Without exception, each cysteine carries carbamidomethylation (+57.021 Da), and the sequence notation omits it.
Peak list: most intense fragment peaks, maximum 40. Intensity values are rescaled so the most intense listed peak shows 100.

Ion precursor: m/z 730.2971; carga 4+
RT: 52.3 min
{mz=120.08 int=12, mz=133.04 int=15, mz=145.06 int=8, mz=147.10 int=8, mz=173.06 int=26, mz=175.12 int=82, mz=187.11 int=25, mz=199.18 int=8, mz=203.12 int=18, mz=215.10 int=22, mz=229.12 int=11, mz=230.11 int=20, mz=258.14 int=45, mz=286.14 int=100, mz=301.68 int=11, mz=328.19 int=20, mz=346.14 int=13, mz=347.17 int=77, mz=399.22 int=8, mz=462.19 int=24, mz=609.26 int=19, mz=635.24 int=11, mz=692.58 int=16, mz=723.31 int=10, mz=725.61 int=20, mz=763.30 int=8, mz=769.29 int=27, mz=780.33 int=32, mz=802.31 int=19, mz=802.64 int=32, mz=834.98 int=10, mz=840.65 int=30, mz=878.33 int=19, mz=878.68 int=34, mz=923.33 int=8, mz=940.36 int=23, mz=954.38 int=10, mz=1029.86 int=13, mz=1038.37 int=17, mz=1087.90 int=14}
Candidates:
#1 DGLLDVMVGDNHAAMLCGACGNFDGDR plus a calcium ion in place of two protons (+37.947 Da), site not determined - fairly high, 90%
Protein match: Mucin-2 (Fcgbpl1, E9PVG8); Residues: 2529-2555; Precursor neutral mass: 2917.159 Da
Assignments:
{mz=120.08 int=12 imm F, mz=133.04 int=15 imm C(cam), mz=145.06 int=8 a2, mz=147.10 int=8 ?, mz=173.06 int=26 b2, mz=175.12 int=82 y1, mz=187.11 int=25 internal DV-CO, mz=199.18 int=8 ?, mz=203.12 int=18 ?, mz=215.10 int=22 internal DV, mz=229.12 int=11 internal LD, mz=230.11 int=20 ?, mz=258.14 int=45 a3, mz=286.14 int=100 b3, mz=301.68 int=11 ?, mz=328.19 int=20 internal LDV, mz=346.14 int=13 internal DVM, mz=347.17 int=77 y3, mz=399.22 int=8 b4, mz=462.19 int=24 y4, mz=609.26 int=19 y5, mz=635.24 int=11 ?, mz=692.58 int=16 y19³⁺, mz=723.31 int=10 y6, mz=725.61 int=20 y20³⁺, mz=763.30 int=8 y7-NH3, mz=769.29 int=27 y21³⁺, mz=780.33 int=32 y7, mz=802.31 int=19 y22³⁺, mz=802.64 int=32 y22³⁺ iso1, mz=834.98 int=10 ?, mz=840.65 int=30 y23³⁺, mz=878.33 int=19 ?, mz=878.68 int=34 ?, mz=923.33 int=8 y8-NH3, mz=940.36 int=23 y8, mz=954.38 int=10 b18²⁺, mz=1029.86 int=13 y19-NH3²⁺, mz=1038.37 int=17 y19²⁺, mz=1087.90 int=14 y20²⁺}

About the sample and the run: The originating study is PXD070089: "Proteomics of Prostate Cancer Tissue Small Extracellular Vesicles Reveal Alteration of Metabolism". The sample was taken from Mus musculus. The study compares the proteome of small extracellular vesicles isolated from orthotopic prostate tumours in nude mice with those from normal prostate tissue, to find metabolic changes linked to prostate cancer. Tumours came from implanted luciferase-labelled prostate cancer cells, and tissues were harvested after four weeks. Sample conditions: material: prostate tissue small extracellular vesicles; extract: ultracentrifugation with iodixanol density cushion. Peptides were generated by digestion with trypsin. MS instrument: Q Exactive HF | fragmentation: HCD.